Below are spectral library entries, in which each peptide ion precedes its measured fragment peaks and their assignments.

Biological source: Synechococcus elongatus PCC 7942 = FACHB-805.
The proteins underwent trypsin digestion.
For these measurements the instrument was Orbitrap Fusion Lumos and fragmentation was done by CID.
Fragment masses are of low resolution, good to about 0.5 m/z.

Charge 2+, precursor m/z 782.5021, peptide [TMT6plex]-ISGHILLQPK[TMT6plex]
230.10 = 0.018
315.23 = 0.013
343.27 = 0.023 b1
344.27 = 0.022
359.22 = 0.022 y1-NH3
376.25 = 0.052 y1
377.19 = 0.011 y1 iso1
425.93 = 0.014
429.29 = 0.016
430.25 = 0.021 b2
457.33 = 0.024
458.34 = 0.015
459.43 = 0.014
472.33 = 0.025
473.31 = 0.342 y2
474.36 = 0.070 y2 iso1
487.28 = 0.024 b3
501.31 = 0.013
569.39 = 0.013
583.43 = 0.026 y3-H2O
584.37 = 0.055 y3-NH3
596.29 = 0.025 a4
601.43 = 0.044 y3
602.64 = 0.012
623.35 = 0.015
624.38 = 0.087 b4
625.33 = 0.023 b4 iso1
669.31 = 0.015
670.50 = 0.019
671.56 = 0.022
683.39 = 0.016
684.39 = 0.012
703.80 = 0.012
704.68 = 0.014
705.61 = 0.014
709.65 = 0.015
712.43 = 0.046
714.53 = 0.052 y4
715.57 = 0.016 y4 iso1
718.63 = 0.020
719.56 = 0.014
720.79 = 0.013
721.65 = 0.027
722.53 = 0.012
736.44 = 0.019
737.46 = 0.124 b5
738.47 = 0.028 b5 iso1
739.46 = 0.025
740.68 = 0.021
741.54 = 0.014
745.85 = 0.012
748.64 = 0.205
749.55 = 1.000
750.66 = 0.162
751.54 = 0.031
753.44 = 0.014
754.52 = 0.021
755.50 = 0.044
759.58 = 0.014
760.68 = 0.013
763.54 = 0.021
764.64 = 0.062
765.51 = 0.071
766.57 = 0.017
772.64 = 0.084
773.76 = 0.078
774.50 = 0.035
827.52 = 0.072 y5
828.63 = 0.037 y5 iso1
850.47 = 0.070 b6
851.53 = 0.028 b6 iso1
940.62 = 0.035 y6
941.60 = 0.012 y6 iso1
963.63 = 0.092 b7
964.63 = 0.043 b7 iso1
965.69 = 0.012
980.72 = 0.017
996.54 = 0.027
997.55 = 0.012
1040.48 = 0.012
1041.56 = 0.015
1077.80 = 0.012
1078.77 = 0.014
1090.88 = 0.014
1091.69 = 0.157 b8
1092.67 = 0.089 b8 iso1
1093.72 = 0.018
1104.54 = 0.015
1105.51 = 0.035
1106.64 = 0.012
1134.79 = 0.013
1206.81 = 0.026
1207.69 = 0.017
1221.75 = 0.033 y9
1222.75 = 0.016 y9 iso1
1406.84 = 0.036
1407.86 = 0.026
1408.82 = 0.029
1409.87 = 0.027
1410.89 = 0.014
ID confidence: very strong, 99%

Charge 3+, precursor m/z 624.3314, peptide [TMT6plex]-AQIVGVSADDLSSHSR
230.12 = 0.121
343.12 = 0.193
376.27 = 0.375
389.13 = 0.136
399.26 = 0.190 y3
401.37 = 0.170 y7 2+ or a2
429.29 = 0.166 b2
433.42 = 0.195
437.03 = 0.173
442.46 = 0.139
460.51 = 0.188
476.21 = 0.120
477.33 = 0.134
486.34 = 0.456 y4
487.36 = 0.137 y4 iso1
494.41 = 0.269 y9 2+
505.33 = 0.320
506.35 = 0.162
508.32 = 0.187
515.44 = 0.180
533.58 = 0.125
534.40 = 0.195
537.47 = 0.191
542.36 = 0.325 b3
543.41 = 0.167
549.94 = 0.157
551.14 = 0.213
552.12 = 0.141
559.43 = 0.162
561.27 = 0.122
562.19 = 0.162
564.31 = 0.244
565.45 = 0.161
566.44 = 0.146
567.55 = 0.119
569.60 = 0.129
570.43 = 0.161
573.27 = 0.421 y5
574.48 = 0.412
575.54 = 0.282
576.56 = 0.120
578.49 = 0.169
579.35 = 0.305
580.45 = 0.284
583.72 = 0.122
584.48 = 0.151
587.37 = 0.251 y11 2+
588.28 = 0.162
589.13 = 0.195
590.52 = 0.198
591.54 = 0.259
592.49 = 0.823
593.60 = 0.478
594.43 = 0.207
595.35 = 0.219
596.39 = 0.190
597.25 = 0.148
601.58 = 0.403
602.60 = 0.419
603.30 = 0.241
604.09 = 0.171
605.31 = 0.912
606.29 = 1.000
607.35 = 0.578
608.56 = 0.379
609.63 = 0.407
611.17 = 0.427
612.14 = 0.373
613.01 = 0.429
614.58 = 0.938
615.49 = 0.854
616.42 = 0.260
641.31 = 0.316
674.21 = 0.125
683.54 = 0.320
686.41 = 0.178 y6
697.70 = 0.157
698.45 = 0.437 b5
699.42 = 0.216 b5 iso1
715.54 = 0.134
720.39 = 0.206
728.71 = 0.241
729.46 = 0.162
732.54 = 0.179
738.92 = 0.207
747.59 = 0.134
797.49 = 0.461 b6
798.54 = 0.218 b6 iso1
801.37 = 0.162 y7
805.61 = 0.131 b14 2+
812.45 = 0.126
872.57 = 0.149
906.46 = 0.160
916.43 = 0.224 y8
971.59 = 0.137
987.53 = 0.369 y9
988.49 = 0.188 y9 iso1
1074.56 = 0.178 y10
1075.53 = 0.128 y10 iso1
1090.56 = 0.180
ID confidence: very strong, 99%

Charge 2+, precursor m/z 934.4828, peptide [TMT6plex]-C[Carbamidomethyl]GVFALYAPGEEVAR
345.25 = 0.132 y3
362.28 = 0.104 a1
390.25 = 0.229 b1
413.22 = 0.082
447.30 = 0.293 b2
474.35 = 0.176 y4
518.45 = 0.329 a3
519.42 = 0.087
546.37 = 0.581 b3
547.38 = 0.164 b3 iso1
660.51 = 0.100 y6
665.54 = 0.110 a4
693.44 = 0.500 b4
694.39 = 0.141 b4 iso1
736.50 = 0.093 a5
737.64 = 0.065
740.47 = 0.162
741.41 = 0.089
742.47 = 0.072
757.47 = 1.000 y7
758.49 = 0.314 y7 iso1
759.55 = 0.071
764.48 = 0.799 b5
765.48 = 0.279 b5 iso1
788.63 = 0.075
811.50 = 0.063 y8-NH3
828.50 = 0.545 y8
829.51 = 0.214 y8 iso1
834.72 = 0.069
846.80 = 0.085
849.59 = 0.119 a6
850.62 = 0.076
860.90 = 0.068
875.88 = 0.079
876.60 = 0.091
877.59 = 0.861 b6
878.59 = 0.370 b6 iso1
879.70 = 0.112
881.67 = 0.068
882.60 = 0.063
883.21 = 0.081
885.45 = 0.070
889.35 = 0.154
890.47 = 0.101
892.52 = 0.159
901.67 = 0.125
902.60 = 0.096
903.66 = 0.128
905.67 = 0.079
907.77 = 0.101
911.78 = 0.082
912.73 = 0.240
913.87 = 0.812
915.67 = 0.158
916.56 = 0.265
917.49 = 0.317
918.38 = 0.093
919.22 = 0.084
919.83 = 0.074
921.73 = 0.075
922.81 = 0.100
923.73 = 0.092
924.96 = 0.106
925.76 = 0.215 precursor-H2O 2+
991.59 = 0.789 y9
992.57 = 0.341 y9 iso1
993.62 = 0.069
1012.68 = 0.079 a7
1036.73 = 0.075
1039.91 = 0.086
1040.63 = 0.769 b7
1041.61 = 0.400 b7 iso1
1042.56 = 0.118
1062.92 = 0.064
1104.67 = 0.532 y10
1105.69 = 0.252 y10 iso1
1106.68 = 0.072
1110.59 = 0.069
1111.66 = 0.807 b8
1112.65 = 0.513 b8 iso1
1113.62 = 0.131
1166.62 = 0.064
1175.68 = 0.488 y11
1176.71 = 0.301 y11 iso1
1177.71 = 0.085
1322.74 = 0.720 y12
1323.75 = 0.423 y12 iso1
1324.74 = 0.146
1394.63 = 0.106 b11
1421.82 = 0.084 y13
1478.85 = 0.204 y14
1479.85 = 0.196 y14 iso1
1480.82 = 0.084
1638.86 = 0.068
1639.95 = 0.102
1710.89 = 0.158
1711.97 = 0.152
1712.94 = 0.229
1713.91 = 0.293
1714.85 = 0.138
ID confidence: very strong, 99%

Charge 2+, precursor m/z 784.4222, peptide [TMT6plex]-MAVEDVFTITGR
361.23 = 0.134 b1
376.29 = 0.087
432.33 = 0.089 b2
459.35 = 0.133
531.40 = 0.106 b3
566.43 = 0.081
593.33 = 0.687
622.83 = 0.141
645.49 = 0.101
653.33 = 0.083
660.40 = 0.167 b4
661.50 = 0.108
664.38 = 0.159
668.36 = 0.079
669.53 = 0.074
671.44 = 0.181
672.42 = 0.156
677.93 = 0.105
679.55 = 0.162
684.58 = 0.167
685.44 = 0.081
686.57 = 0.099
692.55 = 0.093
694.13 = 0.322
695.15 = 0.086
703.61 = 0.089
711.67 = 0.117
712.63 = 0.115
713.49 = 0.117
719.16 = 0.083
721.11 = 0.083
723.21 = 0.079
724.42 = 0.095
725.41 = 0.121
729.86 = 0.171
730.58 = 0.165
731.43 = 0.102
734.43 = 0.087
738.46 = 0.076
739.41 = 0.086
740.41 = 0.176
741.44 = 0.137
746.60 = 0.096
747.64 = 0.118
748.44 = 0.104
749.35 = 0.226
750.21 = 0.112
751.60 = 0.140
752.67 = 0.137
753.68 = 0.177
755.29 = 0.182
756.32 = 0.331
757.47 = 0.278
758.30 = 0.128
760.19 = 0.091
761.65 = 0.227
762.68 = 0.346
763.65 = 0.255
765.53 = 0.083
766.50 = 0.511
767.50 = 0.503
768.55 = 0.198
769.24 = 0.096
770.02 = 0.237
770.91 = 0.151
772.22 = 0.163
773.28 = 0.213
774.20 = 0.096
775.38 = 1.000
776.42 = 0.358
777.41 = 0.085
793.50 = 0.393 y7
794.47 = 0.220 y7 iso1
874.54 = 0.163 b6
875.53 = 0.086 b6 iso1
890.62 = 0.097
891.86 = 0.080
894.39 = 0.153
895.52 = 0.076
901.26 = 0.126
903.82 = 0.075
908.51 = 0.177 y8
963.52 = 0.131
964.62 = 0.125
966.54 = 0.095
982.39 = 0.081
987.78 = 0.081
993.17 = 0.130
995.60 = 0.084
1021.61 = 0.087 b7
1023.76 = 0.091
1037.37 = 0.143
1108.57 = 0.131
1109.68 = 0.079
1136.66 = 0.163 y10
1207.65 = 0.226 y11
1208.70 = 0.132 y11 iso1
1410.64 = 0.076
1411.71 = 0.140
1412.75 = 0.158
ID confidence: very strong, 99%

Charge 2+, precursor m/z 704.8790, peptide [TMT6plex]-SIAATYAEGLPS
203.06 = 0.120 y2
258.12 = 0.019
285.21 = 0.019
313.15 = 0.018
331.38 = 0.012
360.27 = 0.014
373.30 = 0.014
376.31 = 0.107
377.34 = 0.018
384.17 = 0.016
400.32 = 0.017
412.18 = 0.017
413.26 = 0.014
429.24 = 0.023
430.28 = 0.049 b2
447.30 = 0.782
448.29 = 0.159
454.33 = 0.029
455.27 = 0.022
456.32 = 0.018
473.27 = 0.039 a3
495.39 = 0.021
501.38 = 0.016
502.39 = 0.012
512.32 = 0.013
514.66 = 0.020
518.82 = 0.053
522.40 = 0.013
523.35 = 0.207
524.39 = 0.035
527.34 = 0.012
530.32 = 0.014
534.52 = 0.027
543.52 = 0.095
545.28 = 0.033
547.26 = 0.450
547.87 = 0.188
548.53 = 0.016
562.39 = 0.048
563.38 = 0.022
572.45 = 0.023 b4
573.42 = 0.022
590.11 = 0.023
590.95 = 0.018
591.56 = 0.023
592.33 = 0.021
593.38 = 0.013
595.12 = 0.019
599.98 = 0.177
604.00 = 0.770
605.00 = 0.012
609.54 = 0.017
610.31 = 0.063
611.45 = 0.015
635.33 = 0.024
636.54 = 0.108
637.59 = 0.022
644.35 = 0.022
652.40 = 0.032
653.31 = 0.019
662.39 = 0.017
663.44 = 0.013
668.55 = 0.019
669.49 = 0.037
670.35 = 0.030
673.36 = 0.041 b5
674.51 = 0.027
676.66 = 0.015
682.75 = 0.016
686.38 = 0.091
687.39 = 0.229
688.41 = 0.058
693.77 = 0.014
695.01 = 0.033
696.11 = 0.088 precursor-H2O 2+
745.46 = 0.025
773.42 = 0.092
774.47 = 0.036
779.87 = 0.012
799.66 = 0.047
800.61 = 0.020
825.54 = 0.012
836.68 = 0.034
837.72 = 0.012
869.47 = 0.012
886.46 = 0.085
887.52 = 0.034
907.66 = 0.034 b7
914.64 = 0.064
934.02 = 0.012
1033.48 = 0.044
1034.52 = 0.028
1036.65 = 0.031 b8
1037.61 = 0.018 b8 iso1
1093.69 = 0.096 b9
1094.62 = 0.048 b9 iso1
1205.71 = 0.058
1206.69 = 1.000 b10
1207.67 = 0.508 b10 iso1
1208.50 = 0.017
ID confidence: very strong, 99%